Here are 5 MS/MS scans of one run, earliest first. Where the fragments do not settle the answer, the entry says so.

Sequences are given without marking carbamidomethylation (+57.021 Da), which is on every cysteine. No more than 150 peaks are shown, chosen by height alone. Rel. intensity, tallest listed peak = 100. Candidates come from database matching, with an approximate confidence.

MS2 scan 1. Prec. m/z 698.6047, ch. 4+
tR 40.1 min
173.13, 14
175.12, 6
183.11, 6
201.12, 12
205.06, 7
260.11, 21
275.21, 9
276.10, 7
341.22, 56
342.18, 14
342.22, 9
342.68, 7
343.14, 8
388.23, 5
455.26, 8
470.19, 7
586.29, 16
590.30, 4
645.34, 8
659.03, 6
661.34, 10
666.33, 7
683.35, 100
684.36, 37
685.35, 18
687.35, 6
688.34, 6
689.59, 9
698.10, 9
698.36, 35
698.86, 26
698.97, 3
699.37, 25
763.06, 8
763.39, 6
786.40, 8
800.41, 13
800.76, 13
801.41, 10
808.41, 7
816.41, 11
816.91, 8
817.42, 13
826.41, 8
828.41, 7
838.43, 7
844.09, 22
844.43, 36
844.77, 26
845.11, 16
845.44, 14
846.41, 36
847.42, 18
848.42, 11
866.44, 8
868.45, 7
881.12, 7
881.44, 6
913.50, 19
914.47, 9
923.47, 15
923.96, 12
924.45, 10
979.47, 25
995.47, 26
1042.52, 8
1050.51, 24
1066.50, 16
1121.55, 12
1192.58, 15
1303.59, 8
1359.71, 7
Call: VTAK[GG]TEGGTTVTVKDDQVYPMNPPK with an M+1 precursor (85%) / another sequence or form (15%)
Calculated mass: 2789.3906 Da | Organism: Mus musculus | Neutral mass: 2790.390 Da (M+1 peak)
Peak annotations: 341.22 y3 +PPK, 455.26 y4 +N, 683.35 y6 +PM, 342.18 y6++, 846.41 y7 +Y, 1303.59 y11, 816.41 y14++ +TVK, 201.12 b2 +VT, 1359.71 b13, 923.47 b17++, 666.33 y6-NH3, 183.11 b2-H2O, 1042.52 b10-H2O, 173.13 a2, 343.14 PMN internal, 342.68 y6++ 13C, 684.36 y6 13C, 816.91 y14++ 13C, 847.42 y7 13C, 848.42 y7 13C2

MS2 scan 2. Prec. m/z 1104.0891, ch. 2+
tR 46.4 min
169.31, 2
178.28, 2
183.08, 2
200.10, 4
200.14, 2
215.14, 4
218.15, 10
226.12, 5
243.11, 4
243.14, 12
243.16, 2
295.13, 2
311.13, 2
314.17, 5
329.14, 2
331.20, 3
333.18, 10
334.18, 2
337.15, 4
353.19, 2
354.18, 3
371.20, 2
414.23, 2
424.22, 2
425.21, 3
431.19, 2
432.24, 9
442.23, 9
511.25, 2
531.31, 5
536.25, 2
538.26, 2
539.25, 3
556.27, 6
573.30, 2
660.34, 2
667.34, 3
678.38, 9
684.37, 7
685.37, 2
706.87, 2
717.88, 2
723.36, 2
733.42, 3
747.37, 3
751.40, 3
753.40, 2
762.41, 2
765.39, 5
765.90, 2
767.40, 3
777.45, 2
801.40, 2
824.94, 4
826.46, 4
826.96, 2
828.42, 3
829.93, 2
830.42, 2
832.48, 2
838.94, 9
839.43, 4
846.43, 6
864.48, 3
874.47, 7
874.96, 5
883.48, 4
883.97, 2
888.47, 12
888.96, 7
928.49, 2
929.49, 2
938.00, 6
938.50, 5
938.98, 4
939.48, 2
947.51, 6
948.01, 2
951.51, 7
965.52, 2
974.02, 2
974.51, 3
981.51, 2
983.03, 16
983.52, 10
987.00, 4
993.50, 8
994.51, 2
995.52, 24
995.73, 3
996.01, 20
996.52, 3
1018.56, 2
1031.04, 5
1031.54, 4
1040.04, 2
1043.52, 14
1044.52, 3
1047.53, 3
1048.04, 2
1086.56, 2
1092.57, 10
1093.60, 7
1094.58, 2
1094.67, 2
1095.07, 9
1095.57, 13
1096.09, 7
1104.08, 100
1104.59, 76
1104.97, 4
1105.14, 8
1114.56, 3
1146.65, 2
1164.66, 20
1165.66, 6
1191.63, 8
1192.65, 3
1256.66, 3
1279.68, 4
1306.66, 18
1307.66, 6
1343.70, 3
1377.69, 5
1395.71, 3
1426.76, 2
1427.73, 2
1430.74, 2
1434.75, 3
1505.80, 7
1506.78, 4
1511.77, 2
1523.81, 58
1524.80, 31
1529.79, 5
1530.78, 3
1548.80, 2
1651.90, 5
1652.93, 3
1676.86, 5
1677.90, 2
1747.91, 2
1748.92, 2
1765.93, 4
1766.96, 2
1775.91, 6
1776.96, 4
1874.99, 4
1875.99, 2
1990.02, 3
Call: IEAQNKPFDAK[Methyl]SSVFVVDAK (90%)
Calculated mass: 2206.1634 Da | Neutral mass: 2206.164 Da
Peak annotations: 218.15 y2 +AK, 333.18 y3 +D, 432.24 y4 +V, 531.31 y5 +V, 678.38 y6 +F, 777.45 y7 +V, 864.48 y8 +S, 951.51 y9 +S, 1164.66 y11 +AK[Methyl], 1279.68 y12 +D, 1426.76 y13 +F, 1523.81 y14 +P, 762.41 y14++, 1651.90 y15 +K, 826.46 y15++, 1765.93 y16 +N, 883.48 y16++, 947.51 y17++ +Q, 983.03 y18++ +A, 1047.53 y19++ +E, 243.14 b2 +IE, 314.17 b3 +A, 442.23 b4 +Q, 556.27 b5 +N, 684.37 b6 +K, 928.49 b8 +PF, 1043.52 b9 +D, 1114.56 b10 +A, 1256.66 b11 +K[Methyl], 1343.70 b12 +S, 1430.74 b13 +S, 1529.79 b14 +V, 765.39 b14++, 1676.86 b15 +F, 838.94 b15++, 1775.91 b16 +V, 888.47 b16++, 1874.99 b17 +V, 938.00 b17++, 1990.02 b18 +D, 995.52 b18++, 1031.04 b19++ +A, 200.14 y2-H2O, 414.23 y4-H2O, 1146.65 y11-H2O, 1505.80 y14-H2O, 1506.78 y14-NH3, 753.40 y14-H2O++, 1747.91 y16-H2O, 874.47 y16-H2O++, 938.98 y17-NH3++, 974.02 y18-H2O++, 974.51 y18-NH3++, 424.22 b4-H2O, 538.26 b5-H2O, 539.25 b5-NH3, 667.34 b6-NH3, 706.87 b13-H2O++, 1511.77 b14-H2O, 829.93 b15-H2O++, 830.42 b15-NH3++, 929.49 b17-NH3++, 987.00 b18-NH3++, 215.14 a2, 1086.56 a10, 1095.07 p-H2O++, 1095.57 p-NH3++, 1104.08 p++, 200.10 AQ internal, 311.13 EAQ-H2O internal, 329.14 EAQ internal, 334.18 SVF internal, 371.20 QNK internal, 431.19 PFDA internal, 573.30 PFDAK[Methyl] internal, 685.37 b6 13C, 765.90 b14++ 13C, 826.96 y15++ 13C, 938.50 b17++ 13C, 948.01 y17++ 13C, 983.52 y18++ 13C, 996.01 b18++ 13C, 996.52 b18++ 13C2, 1031.54 b19++ 13C, 1044.52 b9 13C, 1048.04 y19++ 13C, 1104.59 p++ 13C, 1530.78 b14 13C, 1748.92 y16-H2O 13C, 1875.99 b17 13C

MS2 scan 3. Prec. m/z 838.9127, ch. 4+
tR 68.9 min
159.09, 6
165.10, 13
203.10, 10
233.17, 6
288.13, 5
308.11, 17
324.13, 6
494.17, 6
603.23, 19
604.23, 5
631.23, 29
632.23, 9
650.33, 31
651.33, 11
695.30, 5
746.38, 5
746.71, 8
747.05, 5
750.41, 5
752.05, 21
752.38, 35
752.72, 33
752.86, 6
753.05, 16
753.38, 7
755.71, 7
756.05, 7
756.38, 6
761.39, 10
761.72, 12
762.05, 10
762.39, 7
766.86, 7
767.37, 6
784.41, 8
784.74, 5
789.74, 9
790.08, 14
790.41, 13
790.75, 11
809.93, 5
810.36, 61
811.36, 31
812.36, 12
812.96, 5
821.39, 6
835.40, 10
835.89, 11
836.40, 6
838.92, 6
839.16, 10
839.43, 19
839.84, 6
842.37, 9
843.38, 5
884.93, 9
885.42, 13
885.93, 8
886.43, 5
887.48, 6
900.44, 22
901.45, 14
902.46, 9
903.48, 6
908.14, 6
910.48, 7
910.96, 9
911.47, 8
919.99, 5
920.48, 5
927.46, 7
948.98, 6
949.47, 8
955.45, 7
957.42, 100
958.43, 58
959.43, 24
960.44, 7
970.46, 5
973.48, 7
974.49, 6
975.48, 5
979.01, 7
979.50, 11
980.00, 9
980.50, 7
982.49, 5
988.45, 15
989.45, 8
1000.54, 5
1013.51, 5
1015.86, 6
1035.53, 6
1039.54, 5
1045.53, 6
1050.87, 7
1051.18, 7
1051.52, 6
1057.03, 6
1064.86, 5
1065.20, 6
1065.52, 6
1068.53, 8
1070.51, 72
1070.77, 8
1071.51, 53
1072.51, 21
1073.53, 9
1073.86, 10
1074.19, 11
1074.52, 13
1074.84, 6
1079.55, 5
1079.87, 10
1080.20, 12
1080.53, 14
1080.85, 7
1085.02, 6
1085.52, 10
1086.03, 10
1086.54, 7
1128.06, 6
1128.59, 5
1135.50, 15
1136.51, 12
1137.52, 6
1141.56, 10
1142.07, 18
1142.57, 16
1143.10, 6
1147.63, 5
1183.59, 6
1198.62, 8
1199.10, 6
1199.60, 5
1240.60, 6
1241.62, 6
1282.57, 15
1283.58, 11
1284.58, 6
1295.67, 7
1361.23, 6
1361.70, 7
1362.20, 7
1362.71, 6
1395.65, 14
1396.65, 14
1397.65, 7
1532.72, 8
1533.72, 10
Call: FCADHPFLFFIHHVKTN[Deamidated]GILFCGRFSSP (45%) / FCADHPFLFFIHHVKTNGILFCGRFSSP with an M+1 precursor (45%)
Deamidation and a 13C precursor both add about 1 Da.
Neutral mass: 3351.622 Da
Peak annotations, taking the likeliest candidate: 203.10 y2 +SP, 650.33 y6, 810.36 y7 +C, 957.42 y8 +F, 1070.51 y9 +L, 1183.59 y10 +I, 1240.60 y11 +G, 910.96 y16++, 979.50 y17++ +H, 1361.70 y23++, 908.14 y23+++, 1015.86 y26+++ +ADH, 308.11 b2 +FC, 494.17 b4 +AD, 631.23 b5 +H, 988.45 b8 +PFL, 1135.50 b9 +F, 1282.57 b10 +F, 1395.65 b11 +I, 1532.72 b12 +H, 766.86 b12++, 835.40 b13++ +H, 884.93 b14++ +V, 948.98 b15++ +K, 1085.52 b18++ +TN[Deamidated]G, 1142.07 b19++ +I, 1198.62 b20++ +L, 1050.87 b26+++, 1079.87 b27+++ +S, 603.23 a5, 960.44 a8, 324.13 ADH internal, 604.23 a5 13C, 632.23 b5 13C, 651.33 y6 13C, 767.37 b12++ 13C, 811.36 y7 13C, 812.36 y7 13C2, 911.47 y16++ 13C, 949.47 b15++ 13C, 958.43 y8 13C, 959.43 y8 13C2, 980.00 y17++ 13C, 980.50 y17++ 13C2, 989.45 b8 13C, 1071.51 y9 13C, 1072.51 y9 13C2, 1080.20 b27+++ 13C, 1136.51 b9 13C, 1137.52 b9 13C2, 1142.57 b19++ 13C, 1241.62 y11 13C, 1283.58 b10 13C, 1284.58 b10 13C2, 1362.20 y23++ 13C, 1362.71 y23++ 13C2, 1396.65 b11 13C, 1397.65 b11 13C2, 1533.72 b12 13C

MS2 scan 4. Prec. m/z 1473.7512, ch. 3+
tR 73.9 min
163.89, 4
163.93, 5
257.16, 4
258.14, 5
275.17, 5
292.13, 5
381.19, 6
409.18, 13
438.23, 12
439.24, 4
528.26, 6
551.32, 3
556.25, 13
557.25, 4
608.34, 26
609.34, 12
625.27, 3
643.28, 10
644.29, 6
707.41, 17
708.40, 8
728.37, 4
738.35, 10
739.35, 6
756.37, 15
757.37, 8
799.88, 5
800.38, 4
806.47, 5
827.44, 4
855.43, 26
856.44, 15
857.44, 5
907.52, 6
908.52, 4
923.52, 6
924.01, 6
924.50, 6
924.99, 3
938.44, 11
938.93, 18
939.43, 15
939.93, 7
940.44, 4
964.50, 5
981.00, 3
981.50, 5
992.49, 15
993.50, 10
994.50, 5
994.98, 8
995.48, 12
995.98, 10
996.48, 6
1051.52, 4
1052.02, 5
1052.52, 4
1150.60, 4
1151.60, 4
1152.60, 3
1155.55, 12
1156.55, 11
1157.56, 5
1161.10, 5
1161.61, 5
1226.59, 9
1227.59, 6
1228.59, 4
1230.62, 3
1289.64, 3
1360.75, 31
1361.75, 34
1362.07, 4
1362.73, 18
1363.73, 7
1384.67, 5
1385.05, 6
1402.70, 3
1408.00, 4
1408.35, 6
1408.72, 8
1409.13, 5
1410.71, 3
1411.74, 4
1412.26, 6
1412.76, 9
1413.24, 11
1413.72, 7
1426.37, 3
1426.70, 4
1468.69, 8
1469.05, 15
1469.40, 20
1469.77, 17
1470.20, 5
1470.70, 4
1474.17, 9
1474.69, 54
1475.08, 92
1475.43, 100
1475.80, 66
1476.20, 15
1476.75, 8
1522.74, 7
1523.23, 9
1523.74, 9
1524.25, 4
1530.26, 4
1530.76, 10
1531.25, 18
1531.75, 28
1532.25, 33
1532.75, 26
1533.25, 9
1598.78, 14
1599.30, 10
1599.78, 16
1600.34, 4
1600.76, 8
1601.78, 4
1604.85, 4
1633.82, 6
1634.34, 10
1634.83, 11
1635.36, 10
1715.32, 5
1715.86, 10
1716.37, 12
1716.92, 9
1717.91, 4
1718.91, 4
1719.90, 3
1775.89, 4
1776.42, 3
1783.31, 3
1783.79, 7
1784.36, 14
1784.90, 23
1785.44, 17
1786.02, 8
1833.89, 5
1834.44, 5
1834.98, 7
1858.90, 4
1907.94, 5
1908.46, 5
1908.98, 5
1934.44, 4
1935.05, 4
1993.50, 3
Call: AEAHFSLVHYAGTVDYNIIGWLDKNKDPLN[Deamidated]ETVVGLYQK (45%) / AEAHFSLVHYAGTVDYNIIGWLDKNKDPLNETVVGLYQK with an M+1 precursor (25%) / AEAHFSLVHYAGTVDYNIIGWLDKN[Deamidated]KDPLNETVVGLYQK (15%)
Deamidation and a 13C precursor both add about 1 Da.
Organism: Mus musculus | Neutral mass: 4418.232 Da
Peak annotations, taking the likeliest candidate: 275.17 y2 +QK, 438.23 y3 +Y, 551.32 y4 +L, 608.34 y5 +G, 707.41 y6 +V, 806.47 y7 +V, 907.52 y8 +T, 1361.75 y12, 1476.75 y13 +D, 1604.85 y14 +K, 981.50 y17++ +DKN, 409.18 b4, 556.25 b5 +F, 643.28 b6 +S, 756.37 b7 +L, 855.43 b8 +V, 992.49 b9 +H, 1155.55 b10 +Y, 1226.59 b11 +A, 1384.67 b13 +GT, 1598.78 b15 +VD, 799.88 b15++, 938.44 b17++ +YN, 994.98 b18++ +I, 1051.52 b19++ +I, 257.16 y2-H2O, 258.14 y2-NH3, 1150.60 y20-H2O++, 1402.70 y24-NH3++, 625.27 b6-H2O, 738.35 b7-H2O, 381.19 a4, 528.26 a5, 728.37 a7, 827.44 a8, 964.50 a9, 292.13 YAG internal, 439.24 y3 13C, 557.25 b5 13C, 609.34 y5 13C, 644.29 b6 13C, 708.40 y6 13C, 739.35 b7-H2O 13C, 757.37 b7 13C, 800.38 b15++ 13C, 856.44 b8 13C, 857.44 b8 13C2, 938.93 b17++ 13C, 939.43 b17++ 13C2, 939.93 b17++ 13C3, 993.50 b9 13C, 994.50 b9 13C2, 995.48 b18++ 13C, 995.98 b18++ 13C2, 996.48 b18++ 13C3, 1052.02 b19++ 13C, 1052.52 b19++ 13C2, 1156.55 b10 13C, 1157.56 b10 13C2, 1227.59 b11 13C, 1228.59 b11 13C2, 1599.78 b15 13C

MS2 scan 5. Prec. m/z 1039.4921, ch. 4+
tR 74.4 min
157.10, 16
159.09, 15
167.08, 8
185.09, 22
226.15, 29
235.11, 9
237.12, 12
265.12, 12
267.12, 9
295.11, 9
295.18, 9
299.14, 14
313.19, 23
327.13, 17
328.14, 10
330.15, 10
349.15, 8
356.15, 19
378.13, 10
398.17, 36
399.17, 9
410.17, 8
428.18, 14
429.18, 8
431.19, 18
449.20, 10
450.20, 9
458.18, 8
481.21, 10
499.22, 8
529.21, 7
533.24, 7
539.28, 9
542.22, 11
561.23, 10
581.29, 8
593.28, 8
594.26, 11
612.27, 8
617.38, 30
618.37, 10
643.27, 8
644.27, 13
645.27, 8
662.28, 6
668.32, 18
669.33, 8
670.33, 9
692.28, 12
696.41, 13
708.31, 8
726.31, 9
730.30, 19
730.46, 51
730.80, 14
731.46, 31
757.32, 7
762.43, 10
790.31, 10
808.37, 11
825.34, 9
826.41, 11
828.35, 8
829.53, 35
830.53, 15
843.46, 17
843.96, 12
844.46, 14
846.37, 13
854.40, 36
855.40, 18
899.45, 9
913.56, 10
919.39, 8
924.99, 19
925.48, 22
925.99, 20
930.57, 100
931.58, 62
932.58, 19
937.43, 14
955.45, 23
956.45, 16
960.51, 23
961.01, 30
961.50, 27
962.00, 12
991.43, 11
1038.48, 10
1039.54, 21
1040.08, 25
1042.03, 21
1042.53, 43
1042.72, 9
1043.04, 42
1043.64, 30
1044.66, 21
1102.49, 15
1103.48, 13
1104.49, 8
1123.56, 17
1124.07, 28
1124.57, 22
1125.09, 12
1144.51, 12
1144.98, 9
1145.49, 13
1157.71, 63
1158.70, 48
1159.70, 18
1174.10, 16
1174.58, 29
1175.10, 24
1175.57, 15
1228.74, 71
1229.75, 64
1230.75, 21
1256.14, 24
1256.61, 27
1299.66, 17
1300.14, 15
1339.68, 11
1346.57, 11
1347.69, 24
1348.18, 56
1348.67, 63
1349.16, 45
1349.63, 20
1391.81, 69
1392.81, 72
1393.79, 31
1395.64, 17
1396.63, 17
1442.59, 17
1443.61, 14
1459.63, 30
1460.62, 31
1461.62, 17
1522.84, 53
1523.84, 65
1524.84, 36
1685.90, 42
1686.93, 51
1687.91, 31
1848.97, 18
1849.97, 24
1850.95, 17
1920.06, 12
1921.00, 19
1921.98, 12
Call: SPKPEEWTM[Oxidation]ENNPSYTYYAYYMYANITVLNSLRK with an M+2 precursor (95%)
Calculated mass: 4151.9285 Da | Organism: Mus musculus | Neutral mass: 4153.939 Da (M+2 peak)
Peak annotations: 617.38 y5, 730.46 y6 +L, 829.53 y7 +V, 930.57 y8 +T, 1043.64 y9 +I, 1157.71 y10 +N, 1228.74 y11 +A, 1391.81 y12 +Y, 696.41 y12++, 1522.84 y13 +M, 1685.90 y14 +Y, 843.46 y14++, 1848.97 y15 +Y, 924.99 y15++, 960.51 y16++ +A, 1042.03 y17++ +Y, 1123.56 y18++ +Y, 1174.10 y19++ +T, 1347.69 y22++ +PSY, 185.09 b2 +SP, 313.19 b3 +K, 157.10 b3++, 539.28 b5 +PE, 668.32 b6 +E, 854.40 b7 +W, 955.45 b8 +T, 1102.49 b9 +M[Oxidation], 1459.63 b12 +ENN, 730.30 b12++, 913.56 y8-NH3, 167.08 b2-H2O, 295.18 b3-H2O, 937.43 b8-H2O, 1442.59 b12-NH3, 826.41 a7, 226.15 PK internal, 235.11 YA internal, 237.12 YT-CO internal, 265.12 YT internal, 267.12 YM-CO internal, 295.11 YM internal, 299.14 YY-CO internal, 327.13 YY internal, 356.15 PEE internal, 378.13 TM[Oxidation]E internal, 398.17 YYA internal, 410.17 YTY-H2O internal, 428.18 YTY internal, 449.20 PSYT internal, 458.18 YYM internal, 499.22 TYYA internal, 529.21 AYYM internal, 542.22 PEEW internal, 581.29 PKPEE internal, 643.27 PEEWT internal, 790.31 PEEWTM[Oxidation] internal, 159.09 Imm-W, 399.17 YYA internal 13C, 429.18 YTY internal 13C, 618.37 y5 13C, 644.27 PEEWT internal 13C, 669.33 b6 13C, 670.33 b6 13C2, 730.80 b12++ 13C, 731.46 y6 13C, 843.96 y14++ 13C, 844.46 y14++ 13C2, 855.40 b7 13C, 931.58 y8 13C, 932.58 y8 13C2, 956.45 b8 13C, 961.01 y16++ 13C, 961.50 y16++ 13C2, 962.00 y16++ 13C3, 1042.53 y17++ 13C, 1124.07 y18++ 13C, 1124.57 y18++ 13C2, 1158.70 y10 13C, 1159.70 y10 13C2, 1229.75 y11 13C, 1230.75 y11 13C2, 1392.81 y12 13C, 1523.84 y13 13C, 1524.84 y13 13C2, 1849.97 y15 13C

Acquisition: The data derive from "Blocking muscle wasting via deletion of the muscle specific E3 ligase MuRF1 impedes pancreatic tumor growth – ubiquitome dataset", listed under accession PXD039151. Sample organism: Mus musculus. Sample conditions: material: tibialis anterior muscle (pooled); extract: diGly (K-ε-GG) ubiquitin remnant peptide enrichment. Peptides were generated by digestion with trypsin. Acquisition details: instrument Orbitrap Fusion Lumos, fragmentation HCD.